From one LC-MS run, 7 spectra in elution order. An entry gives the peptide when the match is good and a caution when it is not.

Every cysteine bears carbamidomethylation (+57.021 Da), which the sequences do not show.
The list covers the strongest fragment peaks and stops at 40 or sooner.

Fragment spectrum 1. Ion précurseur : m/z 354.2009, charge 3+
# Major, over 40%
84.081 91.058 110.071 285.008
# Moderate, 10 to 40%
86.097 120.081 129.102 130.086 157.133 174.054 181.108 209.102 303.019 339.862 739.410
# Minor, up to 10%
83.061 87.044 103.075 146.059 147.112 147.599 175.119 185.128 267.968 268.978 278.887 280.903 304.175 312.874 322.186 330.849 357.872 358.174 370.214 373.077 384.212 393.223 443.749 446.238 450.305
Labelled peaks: 175.119 (y1 +R), 322.186 (y2 +F), 739.410 (b7), 370.214 (b7^2+), 443.749 (b8^2+ +F), 304.175 (y2-18), 86.097 (imm(L/I)), 120.081 (imm(F))
Suggested sequence: DPLRAVSFR
Estimated confidence: likely, 65%

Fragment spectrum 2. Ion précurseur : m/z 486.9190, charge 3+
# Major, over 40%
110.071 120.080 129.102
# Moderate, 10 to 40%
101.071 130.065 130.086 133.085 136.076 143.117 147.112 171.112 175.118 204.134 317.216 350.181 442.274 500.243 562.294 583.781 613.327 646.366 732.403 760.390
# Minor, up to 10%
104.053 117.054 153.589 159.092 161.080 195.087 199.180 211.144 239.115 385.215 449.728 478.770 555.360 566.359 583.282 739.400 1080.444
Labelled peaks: 147.112 (y1 +K), 562.294 (y5), 350.181 (y6^2+ +H), 385.215 (b3 +DRL), 500.243 (b4 +D), 613.327 (b5 +L), 760.390 (b6 +F), 583.282 (b10^2+), 129.102 (y1-18), 130.086 (y1-17), 732.403 (a6), 195.087 (internal HG), 110.071 (imm(H)), 120.080 (imm(F)), 583.781 (b10^2+ 13C)
Suggested sequence: DRLDLFHGPNFK
Estimated confidence: near certain, 99%
Formula: C67H99N19O18
Theoretical neutral mass: 1457.7415 Da
Mass error: -4.4 ppm
Bond coverage: 7 of 11
Species: Nitrospira moscoviensis
Residues whose order the peaks leave open: D1-L3, G8-N10

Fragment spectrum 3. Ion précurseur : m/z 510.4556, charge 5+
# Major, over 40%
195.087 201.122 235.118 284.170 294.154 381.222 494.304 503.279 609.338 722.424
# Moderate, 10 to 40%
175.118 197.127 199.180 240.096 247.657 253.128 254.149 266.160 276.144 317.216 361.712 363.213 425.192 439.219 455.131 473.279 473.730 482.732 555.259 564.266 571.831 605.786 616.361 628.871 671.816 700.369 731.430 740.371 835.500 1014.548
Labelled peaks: 284.170 (y2 +HK), 381.222 (y3 +P), 494.304 (y4 +L), 247.657 (y4^2+), 609.338 (y5 +D), 722.424 (y6 +L), 361.712 (y6^2+), 835.500 (y7 +L), 195.087 (b2 +HG), 294.154 (b3 +V), 425.192 (b4 +M), 740.371 (b7 +TTI), 439.219 (b8^2+ +H), 482.732 (b9^2+ +S), 564.266 (b10^2+ +Y), 671.816 (b12^2+ +TN), 363.213 (y3-18), 473.279 (y8-18^2+), 276.144 (b3-18), 473.730 (b9-18^2+), 555.259 (b10-18^2+), 605.786 (b11-18^2+), 266.160 (a3), 235.118 (internal PH)
Suggested sequence: HGVMTTIHSYTNDQQLLDLPHK
Estimated confidence: near certain, 99%
Formula: C111H174N32O35S
Theoretical neutral mass: 2547.2540 Da
Mass error: -4.9 ppm
Bond coverage: 14 of 21
Species: Nitrospira moscoviensis
Residues whose order the peaks leave open: H1-G2, T5-I7, T11-N12, D13-Q15, H21-K22
Probably mixed in: ASILKGVNQLADAVK/3 at m/z 509.63, with 317.216 (y3), 503.279 (y5), 616.361 (y6), 1014.548 (y10)

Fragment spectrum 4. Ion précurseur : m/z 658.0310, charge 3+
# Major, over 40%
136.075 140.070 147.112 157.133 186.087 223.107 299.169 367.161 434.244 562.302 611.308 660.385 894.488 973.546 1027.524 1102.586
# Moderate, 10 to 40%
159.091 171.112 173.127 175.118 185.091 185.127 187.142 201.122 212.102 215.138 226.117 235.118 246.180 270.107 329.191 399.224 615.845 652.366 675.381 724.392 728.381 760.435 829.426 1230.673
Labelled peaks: 147.112 (y1 +K), 246.180 (y2 +V), 434.244 (y4 +GM), 562.302 (y5 +Q), 675.381 (y6 +I), 973.546 (y9 +GQL), 1102.586 (y10 +E), 1230.673 (y11 +K), 615.845 (y11^2+), 212.102 (b2-18), 611.308 (b6-18), 724.392 (b7-18), 299.169 (internal LAN)
Suggested sequence: QTTLANLKEGQLIQGMVK
Estimated confidence: very likely, 90%
Formula: C85H150N24O27S
Theoretical neutral mass: 1971.0823 Da
Mass error: -5.6 ppm
Bond coverage: 8 of 17
Species: Nitrospira moscoviensis
Residues whose order the peaks leave open: Q1-L7, G10-L12, G15-M16

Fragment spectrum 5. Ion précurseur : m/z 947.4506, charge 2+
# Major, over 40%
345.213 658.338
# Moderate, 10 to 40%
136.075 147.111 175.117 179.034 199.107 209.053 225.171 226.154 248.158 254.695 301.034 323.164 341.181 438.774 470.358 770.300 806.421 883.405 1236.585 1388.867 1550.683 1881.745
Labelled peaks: 147.111 (y1 +K), 248.158 (y2 +T), 345.213 (y3 +P), 658.338 (y6 +PTD), 883.405 (y15^2+), 226.154 (b2 +KP), 341.181 (b3 +D), 199.107 (internal PT)
Suggested sequence: KPDGTFQWEFPTDPTK
Estimated confidence: very likely, 90%
Formula: C88H124N20O27
Theoretical neutral mass: 1892.8945 Da
Mass error: -4.1 ppm
Bond coverage: 7 of 15
Species: Nitrospira moscoviensis
Residues whose order the peaks leave open: G4-F10, P11-D13

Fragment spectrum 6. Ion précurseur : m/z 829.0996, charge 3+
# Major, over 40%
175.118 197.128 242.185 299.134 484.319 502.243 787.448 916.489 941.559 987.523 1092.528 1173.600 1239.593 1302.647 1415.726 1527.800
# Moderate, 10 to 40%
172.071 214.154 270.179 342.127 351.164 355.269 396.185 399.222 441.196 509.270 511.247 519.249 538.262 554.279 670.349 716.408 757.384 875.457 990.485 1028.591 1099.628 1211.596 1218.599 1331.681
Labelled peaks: 941.559 (y8), 1028.591 (y9 +S), 1099.628 (y10 +A), 670.349 (b6), 757.384 (b7 +S), 511.247 (b9^2+ +YT), 1092.528 (b10 +A), 1239.593 (b11 +F), 502.243 (b9-18^2+), 1211.596 (a11), 342.127 (internal PED), 441.196 (internal PEDV), 554.279 (internal PEDVI)
Suggested sequence: SLRPTDSYTAFFASPEDVIIKK
Estimated confidence: very likely, 90%
Formula: C114H177N27O35
Theoretical neutral mass: 2484.2900 Da
Mass error: -5.3 ppm
Bond coverage: 8 of 21
Species: Nitrospira moscoviensis
Residues whose order the peaks leave open: S1-D6, Y8-T9, P15-K22
Probably mixed in: LKIEWAEATMPVLR/2 at m/z 828.96, with 175.118 (y1), 242.185 (b2), 355.269 (b3), 484.319 (y4), 716.408 (y6), 787.448 (y7), 916.489 (y8), 987.523 (y9), 1173.600 (y10), 1302.647 (y11), 1415.726 (y12)

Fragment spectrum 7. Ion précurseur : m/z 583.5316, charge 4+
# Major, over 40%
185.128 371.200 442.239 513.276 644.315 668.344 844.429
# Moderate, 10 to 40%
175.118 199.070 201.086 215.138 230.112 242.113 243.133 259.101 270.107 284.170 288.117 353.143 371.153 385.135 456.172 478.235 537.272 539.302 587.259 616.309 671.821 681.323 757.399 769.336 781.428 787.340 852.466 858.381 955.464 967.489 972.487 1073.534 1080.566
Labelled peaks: 284.170 (y2 +HK), 371.200 (y3 +S), 442.239 (y4 +A), 513.276 (y5 +A), 644.315 (y6 +M), 757.399 (y7 +L), 844.429 (y8 +S), 972.487 (y9 +Q), 1073.534 (y10 +T), 537.272 (y10^2+), 616.309 (y12^2+ +SA), 185.128 (b2 +AL), 587.259 (b6), 787.340 (b8 +AE), 858.381 (b9 +A), 955.464 (y9-17), 478.235 (y9-17^2+), 671.821 (y13-18^2+), 769.336 (b8-18), 201.086 (internal AE), 215.138 (internal LE-28), 230.112 (internal TQ), 243.133 (internal LE), 270.107 (internal EGT-18), 288.117 (internal EGT)
Suggested sequence: ALEGTDAEAIESATQSLMAASHK
Estimated confidence: near certain, 99%
Formula: C96H159N27O38S
Theoretical neutral mass: 2330.1060 Da
Mass error: -3.7 ppm
Bond coverage: 14 of 22
Species: Nitrospira moscoviensis
Residues whose order the peaks leave open: A1-L2, E3-D6, A7-E8, I10-E11, S12-A13, H22-K23
Probably mixed in: GSNLQAVIDAIEAGHVR/3 at m/z 583.98, with 175.118 (y1), 259.101 (b3), 539.302 (y5), 668.344 (y6), 781.428 (y7), 852.466 (y8), 967.489 (y9)

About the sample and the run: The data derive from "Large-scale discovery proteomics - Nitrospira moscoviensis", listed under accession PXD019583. The biological source of the sample is Nitrospira moscoviensis. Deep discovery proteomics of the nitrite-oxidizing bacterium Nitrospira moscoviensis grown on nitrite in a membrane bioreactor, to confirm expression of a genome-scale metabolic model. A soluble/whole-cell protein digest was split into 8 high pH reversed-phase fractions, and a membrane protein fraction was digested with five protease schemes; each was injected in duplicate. Recorded for this sample: run type: fraction series; strain: M-1; genome: NZ_CP011801.1; material: cells; medium: NOB mineral salts medium with nitrite; setting: membrane bioreactor, steady state; extract: soluble protein fraction, high pH reversed-phase fractionated; fraction: high pH fraction 6. The protease here was trypsin. Instrument for these spectra: Q Exactive.